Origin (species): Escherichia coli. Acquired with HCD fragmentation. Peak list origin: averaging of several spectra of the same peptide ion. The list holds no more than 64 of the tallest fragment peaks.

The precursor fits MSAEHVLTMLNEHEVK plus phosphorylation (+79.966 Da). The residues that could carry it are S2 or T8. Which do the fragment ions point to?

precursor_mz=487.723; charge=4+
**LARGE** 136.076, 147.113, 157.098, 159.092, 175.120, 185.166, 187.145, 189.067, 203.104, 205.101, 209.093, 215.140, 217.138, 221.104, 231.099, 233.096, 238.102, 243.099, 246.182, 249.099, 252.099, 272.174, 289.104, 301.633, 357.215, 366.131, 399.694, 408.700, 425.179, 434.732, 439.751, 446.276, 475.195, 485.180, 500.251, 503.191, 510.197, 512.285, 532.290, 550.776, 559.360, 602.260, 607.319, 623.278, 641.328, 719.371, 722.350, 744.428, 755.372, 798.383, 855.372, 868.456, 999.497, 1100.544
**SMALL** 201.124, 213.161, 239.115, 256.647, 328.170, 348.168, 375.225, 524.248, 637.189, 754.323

y9^2+ at 550.776, y10^2+ at 607.319 and y9 at 1100.544 will fit S2 but will not fit T8. S2 bears the modification, and the peptide is MS(ph)AEHVLTMLNEHEVK.

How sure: near certain, 99%
Interpreted peaks:
147.113 → y1
246.182 → y2
375.225 → y3
512.285 → y4
256.647 → y4^2+
641.328 → y5
755.372 → y6
868.456 → y7
434.732 → y7^2+
999.497 → y8
500.251 → y8^2+
1100.544 → y9
550.776 → y9^2+
607.319 → y10^2+
475.195 → b8^2+
357.215 → y3-H2O
510.197 → NEHE internal